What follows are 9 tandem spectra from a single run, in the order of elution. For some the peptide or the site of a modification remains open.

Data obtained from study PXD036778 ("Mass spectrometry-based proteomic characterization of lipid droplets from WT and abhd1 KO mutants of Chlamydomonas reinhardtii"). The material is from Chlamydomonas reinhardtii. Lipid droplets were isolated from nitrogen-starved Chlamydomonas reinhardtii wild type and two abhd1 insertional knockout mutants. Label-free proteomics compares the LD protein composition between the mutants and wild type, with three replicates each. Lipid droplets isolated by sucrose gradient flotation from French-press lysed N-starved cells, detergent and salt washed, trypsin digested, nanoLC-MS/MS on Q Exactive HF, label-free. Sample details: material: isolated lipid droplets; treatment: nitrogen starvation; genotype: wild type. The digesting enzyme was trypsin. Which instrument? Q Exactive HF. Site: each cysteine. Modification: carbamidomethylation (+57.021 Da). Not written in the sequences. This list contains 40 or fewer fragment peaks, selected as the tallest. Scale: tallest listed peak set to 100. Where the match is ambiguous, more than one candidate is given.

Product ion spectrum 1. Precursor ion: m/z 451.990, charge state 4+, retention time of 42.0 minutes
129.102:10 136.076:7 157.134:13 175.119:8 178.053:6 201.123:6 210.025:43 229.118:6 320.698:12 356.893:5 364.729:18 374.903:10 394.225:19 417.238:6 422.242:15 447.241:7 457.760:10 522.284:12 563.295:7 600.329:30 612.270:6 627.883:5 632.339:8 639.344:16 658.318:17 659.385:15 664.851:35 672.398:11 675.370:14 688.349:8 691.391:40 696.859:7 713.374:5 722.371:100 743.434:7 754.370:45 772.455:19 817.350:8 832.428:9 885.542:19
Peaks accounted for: y1-18 = 129.102; imm(Y) = 136.076; a2 = 157.134; y10(2+) = 632.339; y11-17(2+) = 688.349; y5 = 691.391; y11(2+) = 696.859; y12-64(2+) = 722.371; y12(2+) = 754.370
Potential peptides: {"ALLDEARPTM[Oxidation]PYQRK": 0.90}
PTMs: oxidation on M10; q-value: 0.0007; Protein: Uncharacterized protein (CHLRE_12g509750v5, A8IKI9); Measured neutral mass: 1803.931 Da

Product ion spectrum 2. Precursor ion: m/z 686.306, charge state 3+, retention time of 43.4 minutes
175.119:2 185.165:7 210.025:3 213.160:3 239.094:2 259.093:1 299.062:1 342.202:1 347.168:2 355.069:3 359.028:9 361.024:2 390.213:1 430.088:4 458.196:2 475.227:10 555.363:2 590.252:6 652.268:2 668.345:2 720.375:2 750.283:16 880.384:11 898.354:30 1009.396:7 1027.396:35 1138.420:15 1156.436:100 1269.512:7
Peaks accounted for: y3 = 390.213; b6 = 652.268; y7 = 720.375; b8 = 880.384
Potential peptides: {"VADNDHVEPAECSTAAGWK": 0.60}
Measured neutral mass: 2055.896 Da

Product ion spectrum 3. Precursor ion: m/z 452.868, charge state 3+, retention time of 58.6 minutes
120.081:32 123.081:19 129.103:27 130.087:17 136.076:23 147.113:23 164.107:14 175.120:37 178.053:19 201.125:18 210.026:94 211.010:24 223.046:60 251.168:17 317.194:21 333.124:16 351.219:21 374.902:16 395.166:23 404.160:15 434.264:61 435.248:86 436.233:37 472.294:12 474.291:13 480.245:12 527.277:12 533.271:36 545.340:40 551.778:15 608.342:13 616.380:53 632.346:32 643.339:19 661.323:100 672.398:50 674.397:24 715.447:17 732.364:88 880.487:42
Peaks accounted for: nothing assigned
Potential peptides: unidentified
Measured neutral mass: 1355.582 Da

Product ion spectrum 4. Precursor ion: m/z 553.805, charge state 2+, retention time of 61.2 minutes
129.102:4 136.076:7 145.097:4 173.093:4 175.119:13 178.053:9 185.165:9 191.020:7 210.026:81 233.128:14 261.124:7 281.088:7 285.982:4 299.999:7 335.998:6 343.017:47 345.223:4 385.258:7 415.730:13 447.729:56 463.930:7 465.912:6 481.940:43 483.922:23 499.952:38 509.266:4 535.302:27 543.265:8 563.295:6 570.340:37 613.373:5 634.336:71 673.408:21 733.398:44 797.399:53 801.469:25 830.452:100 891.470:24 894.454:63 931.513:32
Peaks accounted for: imm(Y) = 136.076; y1 = 175.119; a2 = 185.165; y7-64(2+) = 415.730; y7(2+) = 447.729; y4 = 563.295; y5-64 = 570.340; y5 = 634.336; y6-64 = 733.398; y6 = 797.399; y7-64 = 830.452; y7 = 894.454
Potential peptides: {"LVPYAQLM[Oxidation]R": 0.95}
PTMs: oxidation on M8; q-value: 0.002; Protein: 4-hydroxybenzoate polyprenyltransferase, mitochondrial (CHLRE_06g291800v5, A0A2K3DQB8); Measured neutral mass: 1105.595 Da

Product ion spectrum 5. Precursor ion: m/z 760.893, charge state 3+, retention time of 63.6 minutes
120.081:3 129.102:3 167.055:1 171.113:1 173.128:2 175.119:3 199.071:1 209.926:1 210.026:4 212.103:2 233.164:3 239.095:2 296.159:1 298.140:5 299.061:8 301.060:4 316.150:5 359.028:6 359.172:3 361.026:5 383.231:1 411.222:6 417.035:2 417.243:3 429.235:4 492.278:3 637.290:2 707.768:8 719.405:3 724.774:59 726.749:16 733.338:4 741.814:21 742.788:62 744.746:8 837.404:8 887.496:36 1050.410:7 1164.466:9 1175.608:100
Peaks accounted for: nothing assigned
Potential peptides: no peptide assigned
Measured neutral mass: 2279.657 Da

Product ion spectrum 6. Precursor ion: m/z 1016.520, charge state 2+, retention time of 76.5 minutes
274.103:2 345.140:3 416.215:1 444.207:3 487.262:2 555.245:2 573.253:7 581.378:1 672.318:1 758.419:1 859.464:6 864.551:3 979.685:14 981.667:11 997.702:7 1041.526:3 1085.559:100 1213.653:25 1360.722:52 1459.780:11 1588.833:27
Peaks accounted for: nothing assigned
Potential peptides: no confident match
Measured neutral mass: 2031.025 Da

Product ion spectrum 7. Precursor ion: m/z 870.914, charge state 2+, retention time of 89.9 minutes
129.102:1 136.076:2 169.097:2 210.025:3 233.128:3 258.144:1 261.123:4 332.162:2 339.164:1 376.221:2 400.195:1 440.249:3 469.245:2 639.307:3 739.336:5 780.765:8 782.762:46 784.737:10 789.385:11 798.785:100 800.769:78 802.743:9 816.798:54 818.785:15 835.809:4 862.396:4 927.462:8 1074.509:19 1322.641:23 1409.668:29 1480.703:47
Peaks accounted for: nothing assigned
Potential peptides: none found
Measured neutral mass: 1739.813 Da

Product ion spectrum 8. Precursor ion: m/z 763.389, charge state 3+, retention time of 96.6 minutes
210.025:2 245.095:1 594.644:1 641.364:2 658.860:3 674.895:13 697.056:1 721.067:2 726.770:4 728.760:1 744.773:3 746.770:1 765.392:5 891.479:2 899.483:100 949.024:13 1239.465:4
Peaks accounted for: b2 = 245.095; y11(2+) = 641.364; y15(2+) = 899.483; y16(2+) = 949.024
Potential peptides: {"M[Oxidation]PM[Oxidation]VPQQYPAEVRDVLVQR": 0.60}
Measured neutral mass: 2287.145 Da

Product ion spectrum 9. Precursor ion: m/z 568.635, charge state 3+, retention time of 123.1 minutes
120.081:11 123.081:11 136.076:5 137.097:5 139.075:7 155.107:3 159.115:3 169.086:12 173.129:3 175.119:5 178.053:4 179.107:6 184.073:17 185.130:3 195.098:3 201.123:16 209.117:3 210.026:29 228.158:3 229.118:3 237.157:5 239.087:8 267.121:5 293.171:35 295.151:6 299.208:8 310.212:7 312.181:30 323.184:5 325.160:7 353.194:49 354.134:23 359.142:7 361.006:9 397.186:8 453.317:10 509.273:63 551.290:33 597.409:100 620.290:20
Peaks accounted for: nothing assigned
Potential peptides: no peptide assigned
Measured neutral mass: 1702.883 Da